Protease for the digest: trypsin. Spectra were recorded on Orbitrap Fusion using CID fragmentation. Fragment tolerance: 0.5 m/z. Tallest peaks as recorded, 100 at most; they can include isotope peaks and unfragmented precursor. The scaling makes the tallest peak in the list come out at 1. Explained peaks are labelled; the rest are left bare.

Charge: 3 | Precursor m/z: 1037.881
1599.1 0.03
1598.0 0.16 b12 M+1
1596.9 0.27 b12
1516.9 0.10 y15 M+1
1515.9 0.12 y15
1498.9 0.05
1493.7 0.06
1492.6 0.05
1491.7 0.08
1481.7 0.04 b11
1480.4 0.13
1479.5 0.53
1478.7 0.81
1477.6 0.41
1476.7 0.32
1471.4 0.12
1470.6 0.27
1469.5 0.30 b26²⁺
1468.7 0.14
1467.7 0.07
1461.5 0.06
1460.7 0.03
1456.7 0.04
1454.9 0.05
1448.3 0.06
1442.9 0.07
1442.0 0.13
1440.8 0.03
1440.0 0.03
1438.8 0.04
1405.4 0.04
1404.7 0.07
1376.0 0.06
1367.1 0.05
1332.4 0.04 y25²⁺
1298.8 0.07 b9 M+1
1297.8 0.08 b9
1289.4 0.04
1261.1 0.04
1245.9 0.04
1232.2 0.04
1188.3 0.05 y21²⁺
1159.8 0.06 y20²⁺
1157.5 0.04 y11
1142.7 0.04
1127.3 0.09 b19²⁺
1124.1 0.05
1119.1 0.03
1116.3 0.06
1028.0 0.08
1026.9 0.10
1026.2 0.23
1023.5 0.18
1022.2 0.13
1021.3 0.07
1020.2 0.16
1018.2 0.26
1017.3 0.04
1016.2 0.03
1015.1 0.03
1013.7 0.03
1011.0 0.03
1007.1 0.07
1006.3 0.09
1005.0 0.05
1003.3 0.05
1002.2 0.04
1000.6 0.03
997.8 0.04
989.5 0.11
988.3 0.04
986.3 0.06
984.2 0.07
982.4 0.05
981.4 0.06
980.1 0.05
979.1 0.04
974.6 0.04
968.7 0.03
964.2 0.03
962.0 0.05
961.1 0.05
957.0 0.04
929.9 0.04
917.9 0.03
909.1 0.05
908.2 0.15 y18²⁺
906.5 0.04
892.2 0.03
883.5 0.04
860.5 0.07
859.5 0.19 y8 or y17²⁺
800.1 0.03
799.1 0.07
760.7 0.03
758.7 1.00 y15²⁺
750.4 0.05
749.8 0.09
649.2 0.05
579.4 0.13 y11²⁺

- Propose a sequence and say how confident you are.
  (+304.21)-GSSGGSGAK(+304.21)PSDAASEAARPATSTLNR
Certainty: 0.99
Runners-up: none

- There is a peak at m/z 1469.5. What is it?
  Peak at m/z 1469.5, assigned b26²⁺: the first 26 residues (GSSGGSGAKPSDAASEAARPATSTLN), charge 2+.

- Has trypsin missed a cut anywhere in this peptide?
  It has none.

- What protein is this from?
  Eukaryotic translation initiation factor 4 gamma 1 (EIF4G1, Q04637), residues 1096 to 1122.